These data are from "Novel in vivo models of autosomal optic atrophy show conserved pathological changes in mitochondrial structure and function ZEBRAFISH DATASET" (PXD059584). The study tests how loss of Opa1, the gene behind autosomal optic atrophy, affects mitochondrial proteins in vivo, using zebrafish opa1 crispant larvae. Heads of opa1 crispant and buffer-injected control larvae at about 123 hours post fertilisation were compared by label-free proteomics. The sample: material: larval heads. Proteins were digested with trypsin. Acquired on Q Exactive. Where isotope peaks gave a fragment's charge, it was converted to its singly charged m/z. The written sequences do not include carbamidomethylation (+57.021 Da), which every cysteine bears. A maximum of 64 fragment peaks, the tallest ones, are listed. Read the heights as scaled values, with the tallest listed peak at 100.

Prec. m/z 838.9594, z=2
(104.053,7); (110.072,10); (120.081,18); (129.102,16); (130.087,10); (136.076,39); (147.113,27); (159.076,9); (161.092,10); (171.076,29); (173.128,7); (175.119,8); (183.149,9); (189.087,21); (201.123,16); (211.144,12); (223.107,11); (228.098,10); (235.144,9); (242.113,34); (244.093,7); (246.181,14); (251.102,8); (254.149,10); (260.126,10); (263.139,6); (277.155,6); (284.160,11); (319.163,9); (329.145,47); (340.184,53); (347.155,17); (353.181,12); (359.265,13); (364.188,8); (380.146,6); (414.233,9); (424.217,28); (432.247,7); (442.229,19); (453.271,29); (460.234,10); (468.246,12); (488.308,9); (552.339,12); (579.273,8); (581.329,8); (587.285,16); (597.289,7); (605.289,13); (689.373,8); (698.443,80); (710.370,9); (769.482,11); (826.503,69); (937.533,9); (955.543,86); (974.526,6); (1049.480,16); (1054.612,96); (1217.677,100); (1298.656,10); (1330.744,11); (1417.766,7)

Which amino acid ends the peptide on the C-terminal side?
Lysine, symbol K.

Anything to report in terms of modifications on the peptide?
None.

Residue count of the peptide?
Residues: 16.

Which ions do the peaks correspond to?
- 129.102: y1-H2O
- 130.087: y1-NH3
- 136.076: immonium Y
- 147.113: y1
- 159.076: internal-SA
- 161.092: a2
- 171.076: b2-H2O
- 173.128: internal-SL-CO
- 183.149: internal-PL-CO
- 189.087: b2
- 201.123: internal-SL
- 211.144: internal-PL
- 235.144: internal-YV-CO
- 242.113: b3-H2O
- 246.181: y2
- 260.126: b3
- 263.139: internal-YV
- 277.155: internal-LY
- 319.163: a4
- 329.145: b4-H2O
- 340.184: internal-PLE
- 347.155: b4
- 359.265: y3
- 364.188: internal-SLY
- 442.229: b5-H2O
- 453.271: internal-PLEI
- 488.308: y4
- 552.339: internal-PLEIV
- 605.289: b6-H2O
- 698.443: y6
- 769.482: y7
- 826.503: y8
- 937.533: y9-H2O
- 955.543: y9
- 1054.612: y10
- 1217.677: y11

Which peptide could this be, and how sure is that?
TSASLYVEGAPLEIVK (prob. 0.99)

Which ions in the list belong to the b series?
b2, b3 and b4.

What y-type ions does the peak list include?
y1, y2, y3, y4, y6, y7, y8, y9, y10 and y11.

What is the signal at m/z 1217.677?
m/z 1217.677 is labelled y11, which refers to the last 11 residues (YVEGAPLEIVK), charge 1+.

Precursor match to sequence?
m/z (calc) = 838.9589; error = +0.6 ppm.